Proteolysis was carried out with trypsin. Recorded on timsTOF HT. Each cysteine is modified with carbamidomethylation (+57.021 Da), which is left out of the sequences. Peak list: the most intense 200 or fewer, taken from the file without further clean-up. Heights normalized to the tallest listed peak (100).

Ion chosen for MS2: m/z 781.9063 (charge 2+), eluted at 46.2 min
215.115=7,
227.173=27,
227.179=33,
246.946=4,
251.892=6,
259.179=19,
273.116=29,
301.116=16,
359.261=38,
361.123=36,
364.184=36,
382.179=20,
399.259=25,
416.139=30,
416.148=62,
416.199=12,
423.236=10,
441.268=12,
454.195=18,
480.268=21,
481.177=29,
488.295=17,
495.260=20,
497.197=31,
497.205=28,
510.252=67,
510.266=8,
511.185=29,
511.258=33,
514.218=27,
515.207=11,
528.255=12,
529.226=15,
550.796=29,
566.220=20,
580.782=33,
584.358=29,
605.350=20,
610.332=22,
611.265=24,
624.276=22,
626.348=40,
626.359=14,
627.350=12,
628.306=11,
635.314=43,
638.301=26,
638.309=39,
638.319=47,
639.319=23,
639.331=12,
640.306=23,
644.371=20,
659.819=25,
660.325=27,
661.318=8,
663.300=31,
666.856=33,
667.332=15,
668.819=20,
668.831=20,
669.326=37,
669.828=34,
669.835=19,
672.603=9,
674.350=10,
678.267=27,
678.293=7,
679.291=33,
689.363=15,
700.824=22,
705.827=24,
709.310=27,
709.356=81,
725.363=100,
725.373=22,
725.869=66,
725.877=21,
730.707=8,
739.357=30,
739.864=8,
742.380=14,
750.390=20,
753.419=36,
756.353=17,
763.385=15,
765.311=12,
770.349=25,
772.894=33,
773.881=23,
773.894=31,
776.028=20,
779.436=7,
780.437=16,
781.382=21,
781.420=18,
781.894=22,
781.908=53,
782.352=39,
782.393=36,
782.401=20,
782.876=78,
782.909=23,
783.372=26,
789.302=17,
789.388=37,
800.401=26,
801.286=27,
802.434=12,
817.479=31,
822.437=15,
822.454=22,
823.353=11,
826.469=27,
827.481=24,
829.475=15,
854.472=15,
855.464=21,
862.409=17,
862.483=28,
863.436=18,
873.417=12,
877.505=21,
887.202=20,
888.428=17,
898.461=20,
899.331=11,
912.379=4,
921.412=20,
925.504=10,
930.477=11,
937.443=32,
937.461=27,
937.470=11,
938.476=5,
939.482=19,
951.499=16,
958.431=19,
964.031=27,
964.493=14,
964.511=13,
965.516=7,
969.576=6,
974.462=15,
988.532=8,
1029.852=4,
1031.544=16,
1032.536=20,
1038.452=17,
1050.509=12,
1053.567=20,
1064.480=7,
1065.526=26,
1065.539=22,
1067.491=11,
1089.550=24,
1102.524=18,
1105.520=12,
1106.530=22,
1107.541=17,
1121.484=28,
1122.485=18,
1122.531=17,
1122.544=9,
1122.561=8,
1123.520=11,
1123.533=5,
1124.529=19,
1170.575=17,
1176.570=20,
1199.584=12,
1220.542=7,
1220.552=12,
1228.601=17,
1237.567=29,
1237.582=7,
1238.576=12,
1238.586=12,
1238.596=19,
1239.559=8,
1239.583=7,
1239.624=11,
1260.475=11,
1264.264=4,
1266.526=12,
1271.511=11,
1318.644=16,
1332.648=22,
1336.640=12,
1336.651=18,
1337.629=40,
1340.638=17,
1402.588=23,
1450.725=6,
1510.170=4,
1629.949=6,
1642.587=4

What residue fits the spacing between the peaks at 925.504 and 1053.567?
Measured gap 128.063 versus residue mass 128.059: a match to glutamine (Q).

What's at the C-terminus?
Residue: lysine (K).

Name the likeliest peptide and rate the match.
IIVDGQDIAQFTDK
Certainty: very strong, 99%

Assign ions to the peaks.
mz,ion
510.252,y4+
638.319,y5+ +Q
709.356,y6+ +A
822.437,y7+ +I
937.461,y8+ +D
1065.526,y9+ +Q
1122.544,y10+ +G
1237.567,y11+ +D
1336.651,y12+ +V
668.819,y12++
725.363,y13++ +I
227.173,b2+ +II
441.268,b4+ +VD
626.348,b6+ +GQ
854.472,b8+ +DI
925.504,b9+ +A
1053.567,b10+ +Q
1105.520,y10-NH3+
1220.542,y11-NH3+
1318.644,y12-H2O+
659.819,y12-H2O++
826.469,a8+
772.894,p-H2O++
781.908,p++
301.116,int(DGQ)
416.139,int(DGQD)
511.258,y4+ 13C
627.350,b6+ 13C
639.319,y5+ 13C
660.325,y12-H2O++ 13C
725.869,y13++ 13C
1238.576,y11+ 13C

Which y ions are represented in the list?
y4, y5, y6, y7, y8, y9, y10, y11, y12 and y13.

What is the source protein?
Vitamin B12 import ATP-binding protein BtuD (NEF87_001750, A0ABY6HPL8), residues 68 to 81.

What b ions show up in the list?
b2, b4, b6, b8, b9 and b10.

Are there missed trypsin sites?
No missed cleavages.